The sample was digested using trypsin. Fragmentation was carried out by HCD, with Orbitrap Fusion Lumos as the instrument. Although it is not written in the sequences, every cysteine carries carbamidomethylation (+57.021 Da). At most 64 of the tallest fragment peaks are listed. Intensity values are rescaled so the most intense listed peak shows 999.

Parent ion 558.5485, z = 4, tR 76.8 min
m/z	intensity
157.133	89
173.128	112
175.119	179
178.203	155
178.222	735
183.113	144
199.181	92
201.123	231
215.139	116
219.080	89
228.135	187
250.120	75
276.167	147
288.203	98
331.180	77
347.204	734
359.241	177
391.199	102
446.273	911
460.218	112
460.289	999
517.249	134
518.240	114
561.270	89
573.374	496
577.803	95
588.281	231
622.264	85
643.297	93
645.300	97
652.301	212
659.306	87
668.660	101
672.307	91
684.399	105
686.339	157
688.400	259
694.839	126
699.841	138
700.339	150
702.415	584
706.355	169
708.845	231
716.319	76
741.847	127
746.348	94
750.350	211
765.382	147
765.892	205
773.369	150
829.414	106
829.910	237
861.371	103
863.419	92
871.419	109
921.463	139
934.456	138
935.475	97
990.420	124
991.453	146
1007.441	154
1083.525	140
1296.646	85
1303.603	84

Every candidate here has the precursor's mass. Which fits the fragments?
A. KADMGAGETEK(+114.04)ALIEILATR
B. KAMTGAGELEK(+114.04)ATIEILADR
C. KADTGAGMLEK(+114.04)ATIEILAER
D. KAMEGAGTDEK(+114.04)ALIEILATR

Pick D, KAMEGAGTDEK(+114.04)ALIEILATR. b and y ions that find a matching peak: 13 for A, 3 for B, 2 for C and 19 for D.

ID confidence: 99%
Explained peaks:
175.119 → y1
183.113 → b2-17
250.120 → b5-18(2+)
276.167 → y2
331.180 → b3
347.204 → y3
460.218 → b4
460.289 → y4
517.249 → b5
573.374 → y5
588.281 → b6
643.297 → b12-18(2+)
645.300 → b7
652.301 → b12(2+)
684.399 → y6-18
699.841 → b13-18(2+)
700.339 → b13-17(2+)
702.415 → y6
708.845 → b13(2+)
746.348 → b8
765.382 → b14(2+)
829.910 → b15(2+)
861.371 → b9
990.420 → b10
1303.603 → b12